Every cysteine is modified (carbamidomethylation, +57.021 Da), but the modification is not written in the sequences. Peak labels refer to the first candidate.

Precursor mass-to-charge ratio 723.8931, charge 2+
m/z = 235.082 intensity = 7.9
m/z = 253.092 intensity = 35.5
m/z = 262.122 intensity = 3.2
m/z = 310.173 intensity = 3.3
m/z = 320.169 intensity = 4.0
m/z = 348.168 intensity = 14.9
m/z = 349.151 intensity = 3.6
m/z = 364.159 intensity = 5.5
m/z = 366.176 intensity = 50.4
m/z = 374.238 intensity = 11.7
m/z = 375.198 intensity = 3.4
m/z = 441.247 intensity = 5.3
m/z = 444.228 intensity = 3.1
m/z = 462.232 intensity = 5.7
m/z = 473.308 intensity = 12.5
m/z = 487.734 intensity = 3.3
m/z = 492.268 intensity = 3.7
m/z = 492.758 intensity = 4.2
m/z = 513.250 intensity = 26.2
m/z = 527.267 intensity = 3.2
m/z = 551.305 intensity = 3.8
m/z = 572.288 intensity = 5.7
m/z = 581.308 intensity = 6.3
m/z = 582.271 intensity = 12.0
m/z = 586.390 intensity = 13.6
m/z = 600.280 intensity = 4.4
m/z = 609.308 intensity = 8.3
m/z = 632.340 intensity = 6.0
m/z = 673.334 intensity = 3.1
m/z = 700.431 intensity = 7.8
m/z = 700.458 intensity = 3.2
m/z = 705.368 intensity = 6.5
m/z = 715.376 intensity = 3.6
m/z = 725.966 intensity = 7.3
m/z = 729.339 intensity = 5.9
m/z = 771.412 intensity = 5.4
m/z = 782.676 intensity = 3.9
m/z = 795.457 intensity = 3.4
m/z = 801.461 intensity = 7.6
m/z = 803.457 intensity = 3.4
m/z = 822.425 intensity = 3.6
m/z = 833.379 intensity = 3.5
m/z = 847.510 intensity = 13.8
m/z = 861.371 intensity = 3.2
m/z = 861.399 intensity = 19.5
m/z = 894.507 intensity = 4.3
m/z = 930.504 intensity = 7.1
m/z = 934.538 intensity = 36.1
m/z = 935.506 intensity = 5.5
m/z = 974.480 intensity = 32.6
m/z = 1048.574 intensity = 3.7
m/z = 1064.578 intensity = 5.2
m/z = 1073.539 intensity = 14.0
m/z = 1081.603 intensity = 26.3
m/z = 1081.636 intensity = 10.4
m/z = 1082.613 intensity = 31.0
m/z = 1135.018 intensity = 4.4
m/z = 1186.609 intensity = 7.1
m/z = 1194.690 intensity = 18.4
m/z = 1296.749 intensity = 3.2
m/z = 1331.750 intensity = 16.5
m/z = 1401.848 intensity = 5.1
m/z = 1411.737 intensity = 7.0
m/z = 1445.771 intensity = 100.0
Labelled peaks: y3 +NIK at 374.238 | y4 +V at 473.308 | y5 +L at 586.390 | y6 +N at 700.431 | y7 +F at 847.510 | y8 +S at 934.538 | y9 +F at 1081.603 | y10 +I at 1194.690 | y11 +H at 1331.750 | b2 +DH at 253.092 | b3 +I at 366.176 | b4 +F at 513.250 | b5 +S at 600.280 | b7 +FN at 861.399 | b8 +L at 974.480 | b8++ at 487.734 | b9 +V at 1073.539 | y9-NH3 at 1064.578 | b2-H2O at 235.082 | b3-H2O at 348.168 | b5-H2O at 582.271 | b6-H2O at 729.339 | p-NH3++ at 715.376 | int. SFN at 349.151 | int. NLVN at 441.247 | int. SFNL at 462.232 | y9 isotope at 1082.613
Peptide call: DHIFSFNLVNIK
Probability correct: 0.99
Modified residues: none
Molecular formula: C68H103N17O18
Calculated mass: 1445.7667 Da
Protein: Semaphorin-3A (Sema3a, O08665)

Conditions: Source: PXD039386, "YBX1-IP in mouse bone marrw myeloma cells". The biological source of the sample is Mus musculus. Digestion protease: trypsin. Run on Q Exactive HF, fragmented with CID.